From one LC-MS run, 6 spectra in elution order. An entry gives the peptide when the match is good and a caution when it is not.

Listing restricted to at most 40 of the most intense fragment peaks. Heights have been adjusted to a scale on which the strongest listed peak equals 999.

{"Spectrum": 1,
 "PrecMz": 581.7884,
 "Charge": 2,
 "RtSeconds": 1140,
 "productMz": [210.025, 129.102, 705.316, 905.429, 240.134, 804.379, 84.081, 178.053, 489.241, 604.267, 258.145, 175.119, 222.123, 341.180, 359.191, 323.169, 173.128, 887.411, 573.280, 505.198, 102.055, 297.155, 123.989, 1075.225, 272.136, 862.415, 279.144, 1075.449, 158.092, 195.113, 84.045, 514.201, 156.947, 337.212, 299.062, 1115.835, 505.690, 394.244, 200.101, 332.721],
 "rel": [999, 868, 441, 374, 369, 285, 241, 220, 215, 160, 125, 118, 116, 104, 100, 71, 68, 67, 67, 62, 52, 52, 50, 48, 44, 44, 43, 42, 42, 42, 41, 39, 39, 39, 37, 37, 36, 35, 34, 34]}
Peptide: EKTVTDEANR [99%]
Modified residues: none
Molecular formula: C46H79N15O20
Intensity explained: 46%
Residues the ladder does not order: E1-K2, E7-N9
Peak assignments:
175.119	y1
489.241	y4
604.267	y5
705.316	y6
804.379	y7
905.429	y8
258.145	b2
359.191	b3
158.092	y1-17
272.136	y2-17
240.134	b2-18
341.180	b3-18
102.055	a1
84.045	E-18 immonium
84.081	K-17 immonium

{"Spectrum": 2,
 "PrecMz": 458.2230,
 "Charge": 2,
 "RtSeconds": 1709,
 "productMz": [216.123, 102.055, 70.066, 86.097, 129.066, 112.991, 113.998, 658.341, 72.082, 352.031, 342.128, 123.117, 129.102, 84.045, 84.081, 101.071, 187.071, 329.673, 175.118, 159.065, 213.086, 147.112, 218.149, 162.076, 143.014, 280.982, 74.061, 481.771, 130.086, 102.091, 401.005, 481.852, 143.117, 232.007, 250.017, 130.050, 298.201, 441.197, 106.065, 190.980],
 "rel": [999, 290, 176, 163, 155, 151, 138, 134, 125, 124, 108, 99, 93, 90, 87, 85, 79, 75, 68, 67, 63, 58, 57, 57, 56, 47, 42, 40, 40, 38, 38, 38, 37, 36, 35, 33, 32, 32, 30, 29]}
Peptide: AGEPDEVAK [75%]
Peak assignments:
147.112	y1
218.149	y2
658.341	y6
329.673	y6^2
129.066	b2
129.102	y1-18
130.086	y1-17
101.071	a2
342.128	internal-EPD
441.197	internal-PDEV
70.066	P immonium
72.082	V immonium
84.045	E-18 immonium
84.081	K-17 immonium
102.055	E immonium

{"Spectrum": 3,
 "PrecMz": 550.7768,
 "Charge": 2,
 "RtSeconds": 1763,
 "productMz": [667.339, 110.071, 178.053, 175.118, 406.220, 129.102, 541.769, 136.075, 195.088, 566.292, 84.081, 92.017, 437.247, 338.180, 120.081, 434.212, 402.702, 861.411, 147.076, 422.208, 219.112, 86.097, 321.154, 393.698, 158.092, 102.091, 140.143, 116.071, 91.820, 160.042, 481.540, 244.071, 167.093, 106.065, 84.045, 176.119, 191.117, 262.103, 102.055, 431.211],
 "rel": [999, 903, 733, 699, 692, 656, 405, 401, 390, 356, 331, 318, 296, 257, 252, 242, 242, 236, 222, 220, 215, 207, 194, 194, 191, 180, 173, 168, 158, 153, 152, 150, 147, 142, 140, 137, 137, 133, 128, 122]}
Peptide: (pyro)-QKGHTEVYR [99%]
Modified residues: cyclisation to pyroglutamate on the N-terminus
Molecular formula: C48H73N15O15
Intensity explained: 65%
Residues the ladder does not order: Q1-K2
Peak assignments:
175.118	y1
338.180	y2
437.247	y3
566.292	y4
667.339	y5
402.702	y6^2
861.411	y7
431.211	y7^2
434.212	b4
158.092	y1-17
321.154	y2-17
393.698	y6-18^2
422.208	y7-18^2
84.045	a1
406.220	a4
541.769	precursor-18^2
167.093	internal-GH-28
195.088	internal-GH
84.081	K-17 immonium
102.055	E immonium
110.071	H immonium
136.075	Y immonium

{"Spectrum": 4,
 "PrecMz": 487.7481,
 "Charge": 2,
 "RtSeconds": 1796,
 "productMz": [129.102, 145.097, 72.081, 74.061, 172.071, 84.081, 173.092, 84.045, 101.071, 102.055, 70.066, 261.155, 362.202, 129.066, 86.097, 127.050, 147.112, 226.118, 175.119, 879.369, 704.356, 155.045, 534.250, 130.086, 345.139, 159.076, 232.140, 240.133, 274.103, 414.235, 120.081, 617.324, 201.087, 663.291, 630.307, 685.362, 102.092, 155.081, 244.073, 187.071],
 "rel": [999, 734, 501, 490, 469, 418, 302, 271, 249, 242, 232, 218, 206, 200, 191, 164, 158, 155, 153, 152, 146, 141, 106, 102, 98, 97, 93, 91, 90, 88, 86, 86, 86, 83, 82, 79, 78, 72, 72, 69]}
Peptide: GNVSADAVNK [95%]
Modified residues: none
Molecular formula: C39H67N13O16
Intensity explained: 42%
Residues the ladder does not order: G1-N2, A5-V8
Peak assignments:
147.112	y1
261.155	y2
617.324	y6
704.356	y7
172.071	b2
129.102	y1-18
130.086	y1-17
414.235	y4-17
155.045	b2-17
274.103	internal-SAD
345.139	internal-SADA
72.081	V immonium
84.081	K-17 immonium

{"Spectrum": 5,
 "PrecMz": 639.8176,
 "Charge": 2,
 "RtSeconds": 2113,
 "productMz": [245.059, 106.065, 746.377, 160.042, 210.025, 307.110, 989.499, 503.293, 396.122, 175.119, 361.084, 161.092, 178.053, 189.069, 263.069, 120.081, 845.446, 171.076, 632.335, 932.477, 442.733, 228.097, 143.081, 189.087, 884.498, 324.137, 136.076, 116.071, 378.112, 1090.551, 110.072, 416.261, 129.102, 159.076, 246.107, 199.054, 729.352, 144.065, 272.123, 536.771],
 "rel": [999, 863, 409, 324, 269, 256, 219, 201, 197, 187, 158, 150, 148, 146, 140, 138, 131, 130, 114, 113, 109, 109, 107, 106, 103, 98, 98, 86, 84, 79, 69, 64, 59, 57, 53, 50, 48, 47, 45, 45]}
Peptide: TSTGSVNESAAVR [99%]
Modified residues: none
Molecular formula: C50H87N17O22
Intensity explained: 32%
Residues the ladder does not order: T1-S2, A10-V12
Peak assignments:
175.119	y1
416.261	y4
503.293	y5
632.335	y6
746.377	y7
845.446	y8
932.477	y9
989.499	y10
1090.551	y11
189.087	b2
729.352	y7-17
536.771	y11-18^2
171.076	b2-18
272.123	b3-18
161.092	a2
228.097	internal-STG-18
246.107	internal-STG

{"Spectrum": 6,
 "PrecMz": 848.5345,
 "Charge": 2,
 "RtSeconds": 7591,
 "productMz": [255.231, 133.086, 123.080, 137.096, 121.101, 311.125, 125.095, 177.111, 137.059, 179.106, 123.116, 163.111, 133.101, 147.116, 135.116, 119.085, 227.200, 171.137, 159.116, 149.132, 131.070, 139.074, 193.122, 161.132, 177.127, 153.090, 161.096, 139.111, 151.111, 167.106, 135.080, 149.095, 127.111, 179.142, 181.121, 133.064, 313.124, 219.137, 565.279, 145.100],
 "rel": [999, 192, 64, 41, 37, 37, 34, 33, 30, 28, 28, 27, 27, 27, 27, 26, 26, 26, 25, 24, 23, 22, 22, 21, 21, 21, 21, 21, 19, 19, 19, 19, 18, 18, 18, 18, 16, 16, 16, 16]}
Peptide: unassigned

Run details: The specimen is from Mycolicibacterium smegmatis MC2 155. Peptides were produced with trypsin as the protease. The mass spectrometer used for acquisition was Q Exactive.